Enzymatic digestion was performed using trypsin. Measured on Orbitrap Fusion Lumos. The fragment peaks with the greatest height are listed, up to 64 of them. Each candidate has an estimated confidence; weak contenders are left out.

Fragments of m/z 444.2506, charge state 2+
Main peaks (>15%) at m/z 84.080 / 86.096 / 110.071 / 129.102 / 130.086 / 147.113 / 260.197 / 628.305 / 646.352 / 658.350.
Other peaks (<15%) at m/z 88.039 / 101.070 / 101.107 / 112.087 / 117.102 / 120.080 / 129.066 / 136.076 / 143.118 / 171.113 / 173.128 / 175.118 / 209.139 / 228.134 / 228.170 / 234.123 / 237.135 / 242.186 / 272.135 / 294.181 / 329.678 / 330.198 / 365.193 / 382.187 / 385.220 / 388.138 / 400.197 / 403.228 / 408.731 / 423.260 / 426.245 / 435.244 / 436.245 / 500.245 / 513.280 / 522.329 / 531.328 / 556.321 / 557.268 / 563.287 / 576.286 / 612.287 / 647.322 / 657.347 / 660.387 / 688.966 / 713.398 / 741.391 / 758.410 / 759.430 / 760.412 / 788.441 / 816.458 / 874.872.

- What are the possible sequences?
  1. AGIDRDLK (near certain)

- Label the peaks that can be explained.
  y1-H2O+ (129.102) | y1+ (147.113) | b6+ (628.305) | y2+ (260.197) | L/I immonium (86.096) | K-NH3 immonium (84.080) | y1-NH3+ (130.086) | y5+ (646.352) | y7+ (816.458) | b7+ (741.391) | y7++ (408.731) | a7+ (713.398) | b2+ (129.066) | b5+ (513.280) | y2-H2O+ (242.186) | GI-CO internal (143.118) | K immonium (101.107) | IDR internal (385.220) | y4+ (531.328) | GI internal (171.113) | R-NH3 immonium (112.087) | y6+ (759.430) | a2+ (101.070) | IDRD internal (500.245) | D immonium (88.039) | DR internal (272.135) | p-H2O++ (435.244)

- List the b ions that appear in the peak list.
  b2, b5, b6 and b7.

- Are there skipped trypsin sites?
  Yes, 1: after R5.